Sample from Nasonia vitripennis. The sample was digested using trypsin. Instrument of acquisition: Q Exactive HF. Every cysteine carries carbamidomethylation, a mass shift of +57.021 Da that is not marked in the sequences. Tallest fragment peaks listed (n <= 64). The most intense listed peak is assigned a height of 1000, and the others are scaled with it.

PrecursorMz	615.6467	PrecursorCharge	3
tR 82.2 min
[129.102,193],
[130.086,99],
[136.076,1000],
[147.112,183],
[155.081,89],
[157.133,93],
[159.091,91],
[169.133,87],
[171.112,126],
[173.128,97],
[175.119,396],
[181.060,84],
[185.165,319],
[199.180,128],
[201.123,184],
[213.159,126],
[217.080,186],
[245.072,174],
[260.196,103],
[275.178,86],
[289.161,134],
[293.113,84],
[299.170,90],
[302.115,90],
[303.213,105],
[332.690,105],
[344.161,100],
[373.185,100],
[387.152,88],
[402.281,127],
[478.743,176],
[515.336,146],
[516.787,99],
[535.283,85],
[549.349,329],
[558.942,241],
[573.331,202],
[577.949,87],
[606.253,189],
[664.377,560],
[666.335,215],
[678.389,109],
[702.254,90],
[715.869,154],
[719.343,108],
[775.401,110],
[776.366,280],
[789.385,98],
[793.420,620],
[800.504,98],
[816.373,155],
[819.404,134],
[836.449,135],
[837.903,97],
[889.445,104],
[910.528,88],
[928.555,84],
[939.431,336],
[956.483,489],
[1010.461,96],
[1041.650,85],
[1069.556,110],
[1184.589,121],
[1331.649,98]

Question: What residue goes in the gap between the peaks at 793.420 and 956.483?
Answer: The residue matching the gap of 163.063 is tyrosine (Y), residue mass 163.063.

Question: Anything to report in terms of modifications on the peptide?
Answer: Reportable modification: yes; oxidation on M4.

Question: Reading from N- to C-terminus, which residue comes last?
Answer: Arginine (R)

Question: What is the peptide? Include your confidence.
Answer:
1. LGPM[+15.9949]VFDIYEDFVKR - secure, 99%

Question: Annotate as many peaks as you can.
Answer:
- Imm-Y, 136.076
- y(6), 793.420
- y(5), 664.377
- y(7), 956.483
- y(1), 175.119
- y(4), 549.349
- b(7), 776.366
- y(13)^3+, 558.942
- y(10)^2+, 666.335
- int. PM[+15.9949]VFD, 606.253
- y(7)^2+, 478.743
- y(11)^2+, 715.869
- y(3), 402.281
- b(2), 171.112
- y(9), 1184.589
- y(6)-18, 775.401
- y(8), 1069.556
- int. PM[+15.9949]VFDI, 719.343
- y(5)^2+, 332.690
- y(2), 303.213
- b(8), 889.445
- int. PM[+15.9949]V, 344.161
- y(10), 1331.649
- y(12)^2+, 789.385
- y(13)^2+, 837.903
- int. GPM[+15.9949], 302.115
- int. GP, 155.081
- y(14)^3+, 577.949
- y(4)^2+, 275.178
- y(8)^2+, 535.283
- int. YE, 293.113